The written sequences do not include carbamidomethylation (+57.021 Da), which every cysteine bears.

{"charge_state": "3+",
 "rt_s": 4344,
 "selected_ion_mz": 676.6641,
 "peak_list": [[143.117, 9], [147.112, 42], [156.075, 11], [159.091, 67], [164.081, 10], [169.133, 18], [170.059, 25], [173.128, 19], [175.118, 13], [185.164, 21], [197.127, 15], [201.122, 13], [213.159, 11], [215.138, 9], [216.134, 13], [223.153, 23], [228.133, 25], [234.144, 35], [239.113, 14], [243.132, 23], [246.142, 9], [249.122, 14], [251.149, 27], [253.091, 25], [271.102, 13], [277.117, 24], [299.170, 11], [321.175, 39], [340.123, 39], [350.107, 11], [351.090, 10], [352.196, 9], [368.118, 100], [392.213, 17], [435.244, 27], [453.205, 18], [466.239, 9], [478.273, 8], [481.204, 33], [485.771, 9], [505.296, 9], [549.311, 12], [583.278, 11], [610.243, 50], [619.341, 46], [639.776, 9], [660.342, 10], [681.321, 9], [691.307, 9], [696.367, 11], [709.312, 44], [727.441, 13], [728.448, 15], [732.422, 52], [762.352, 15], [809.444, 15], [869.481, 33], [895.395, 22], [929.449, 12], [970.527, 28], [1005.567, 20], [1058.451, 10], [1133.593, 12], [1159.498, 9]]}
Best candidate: N[Deamidated]DHIEVWYTHLNLASSK, probability 0.95
Formula: C91H134N24O29
Monoisotopic mass: 2026.9749 Da
Error: -2.2 ppm
Protein match: Alginate export domain-containing protein (NITMOv2_4425, A0A0K2GIM6)
Residues: 476-492
Neutral mass: 2026.970 Da
Fragment matches:
* 368.118 = b3
* 159.091 = imm(W)
* 732.422 = y7
* 610.243 = b5
* 619.341 = y6
* 709.312 = b6
* 147.112 = y1
* 340.123 = a3
* 321.175 = y3
* 234.144 = y2
* 869.481 = y8
* 481.204 = b4
* 970.527 = y9
* 435.244 = y8++
* 251.149 = int HI
* 253.091 = int DH
* 228.133 = int LN
* 243.132 = int IE
* 223.153 = int HI-CO
* 895.395 = b7
* 453.205 = a4
* 392.213 = y4
* 762.352 = b12++
* 239.113 = int TH
* 216.134 = y2-H2O
* 1133.593 = y10
* 350.107 = b3-H2O
* 299.170 = int NLA
* 1058.451 = b8
* 660.342 = y11++
* 351.090 = b3-NH3
* 505.296 = y5
* 215.138 = int IE-CO
* 639.776 = b10-H2O++
* 691.307 = b6-H2O
* 485.771 = y9++
* 466.239 = int THLN
* 1159.498 = b9
* 681.321 = a6
* 352.196 = int THL
* 478.273 = int HLNL

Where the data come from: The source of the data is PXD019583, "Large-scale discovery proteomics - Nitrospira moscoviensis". The material is from Nitrospira moscoviensis. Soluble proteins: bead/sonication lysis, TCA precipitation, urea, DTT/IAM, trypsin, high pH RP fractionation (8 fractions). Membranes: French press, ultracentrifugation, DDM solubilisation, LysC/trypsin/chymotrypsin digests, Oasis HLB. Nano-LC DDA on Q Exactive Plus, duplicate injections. Sample conditions: run type: fraction series; strain: M-1; genome: NZ_CP011801.1; material: cells; medium: NOB mineral salts medium with nitrite; setting: membrane bioreactor, steady state; extract: soluble protein fraction, high pH reversed-phase fractionated; fraction: high pH fraction 6. Digestion protease: trypsin.